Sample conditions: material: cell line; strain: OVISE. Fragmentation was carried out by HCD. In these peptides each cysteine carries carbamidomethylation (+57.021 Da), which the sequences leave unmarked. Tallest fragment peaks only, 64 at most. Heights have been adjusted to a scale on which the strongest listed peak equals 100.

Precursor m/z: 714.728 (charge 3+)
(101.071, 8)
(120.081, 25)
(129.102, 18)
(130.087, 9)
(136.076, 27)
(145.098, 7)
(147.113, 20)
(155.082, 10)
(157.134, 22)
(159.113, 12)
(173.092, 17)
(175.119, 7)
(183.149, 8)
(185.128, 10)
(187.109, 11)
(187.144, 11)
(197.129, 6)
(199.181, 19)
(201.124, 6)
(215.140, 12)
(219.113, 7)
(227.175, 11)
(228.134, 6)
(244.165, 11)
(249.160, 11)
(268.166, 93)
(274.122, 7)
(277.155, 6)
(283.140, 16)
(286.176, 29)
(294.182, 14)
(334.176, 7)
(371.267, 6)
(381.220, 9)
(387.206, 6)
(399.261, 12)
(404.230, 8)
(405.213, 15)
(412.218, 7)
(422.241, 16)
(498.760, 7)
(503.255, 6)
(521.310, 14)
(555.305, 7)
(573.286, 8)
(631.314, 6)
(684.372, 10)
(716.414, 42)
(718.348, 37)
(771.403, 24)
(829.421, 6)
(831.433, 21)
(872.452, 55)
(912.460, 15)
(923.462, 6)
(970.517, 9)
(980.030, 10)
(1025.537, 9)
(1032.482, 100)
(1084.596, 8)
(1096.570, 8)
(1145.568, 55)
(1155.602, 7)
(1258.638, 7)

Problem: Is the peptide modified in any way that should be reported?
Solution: The answer is no.

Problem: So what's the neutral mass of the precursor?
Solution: Applying (m/z − 1.00728) × 3 yields 2141.162 Da.

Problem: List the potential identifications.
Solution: VGRVTAKATILCTSYVQFK
Confidence: 0.99
Other possibilities: n/a

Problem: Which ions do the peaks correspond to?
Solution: imm Q = 101.071; imm F = 120.081; a2 = 129.102; y1-NH3 = 130.087; imm Y = 136.076; TA-CO internal = 145.098; y1 = 147.113; TA-H2O internal = 155.082; TA internal = 173.092; TI-CO internal = 187.144; TI-H2O internal = 197.129; IL-CO internal = 199.181; VT internal = 201.124; TI internal = 215.140; IL internal = 227.175; VQ internal = 228.134; ATI-H2O internal = 268.166; LC internal = 274.122; y2-NH3 = 277.155; ATI internal = 286.176; y2 = 294.182; y5-NH3++ = 334.176; ILC internal = 387.206; ATIL internal = 399.261; y3-H2O = 404.230; y3-NH3 = 405.213; y3 = 422.241; y4 = 521.310; y9++ = 573.286; y5 = 684.372; y6 = 771.403; y7 = 872.452; y8 = 1032.482; y9 = 1145.568

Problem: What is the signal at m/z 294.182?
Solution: m/z: 294.182 | Ion: y2 | Description: the last 2 residues (FK), charge 1+

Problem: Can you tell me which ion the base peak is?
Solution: The peak at m/z 1032.482 is assigned to y8, which represents the last 8 residues (CTSYVQFK), charge 1+.

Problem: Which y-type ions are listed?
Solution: y1, y2, y3, y4, y5, y6, y7, y8 and y9.